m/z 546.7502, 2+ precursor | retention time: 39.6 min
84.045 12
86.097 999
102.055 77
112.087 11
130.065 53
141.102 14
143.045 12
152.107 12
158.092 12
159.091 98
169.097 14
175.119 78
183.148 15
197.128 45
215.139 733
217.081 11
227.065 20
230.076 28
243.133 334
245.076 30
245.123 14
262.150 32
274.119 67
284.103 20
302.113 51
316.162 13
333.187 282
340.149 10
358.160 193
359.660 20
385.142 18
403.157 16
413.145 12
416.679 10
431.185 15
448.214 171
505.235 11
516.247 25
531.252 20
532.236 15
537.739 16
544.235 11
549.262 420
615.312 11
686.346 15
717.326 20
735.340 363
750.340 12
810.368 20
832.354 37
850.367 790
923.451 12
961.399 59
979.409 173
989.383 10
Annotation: 84.05 [immonium E-H2O], 86.10 [immonium L/I], 102.06 [immonium E], 112.09 [immonium R-NH3], 158.09 [y1-NH3+], 159.09 [immonium W], 175.12 [y1+], 215.14 [a2+], 217.08 [TD internal], 227.07 [EN[Deamidated]-H2O internal], 243.13 [b2+], 245.08 [EN[Deamidated] internal], 245.12 [y2-NH3+], 262.15 [y2+], 274.12 [N[Deamidated]W-CO internal], 302.11 [N[Deamidated]W internal], 316.16 [y3-NH3+], 333.19 [y3+], 340.15 [b3-H2O+], 358.16 [b3+], 359.66 [y6-NH3++], 403.16 [N[Deamidated]WT internal], 416.68 [y7-H2O++], 431.19 [y4-NH3+], 448.21 [y4+], 516.25 [a4+], 531.25 [y5-H2O+], 532.24 [y5-NH3+], 544.24 [b4+], 549.26 [y5+], 717.33 [y6-H2O+], 735.34 [y6+], 832.35 [y7-H2O+], 850.37 [y7+], 961.40 [y8-H2O+], 979.41 [y8+]
Match: LEN[Deamidated]WTDASR
Certainty: very strong
Theoretical neutral mass: 1091.4884 Da; Cleavages seen: 8 of 8; Stretches of unproven order: none

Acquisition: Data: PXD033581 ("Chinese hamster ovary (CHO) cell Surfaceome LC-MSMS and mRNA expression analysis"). The sample was prepared from Cricetulus griseus. Conditions of this sample: strain: CHO cells; material: cells; extract: cell surface capture N-glycopeptides (biotin hydrazide, streptavidin, PNGaseF release). The protease here was trypsin. The data come from Q Exactive HF-X.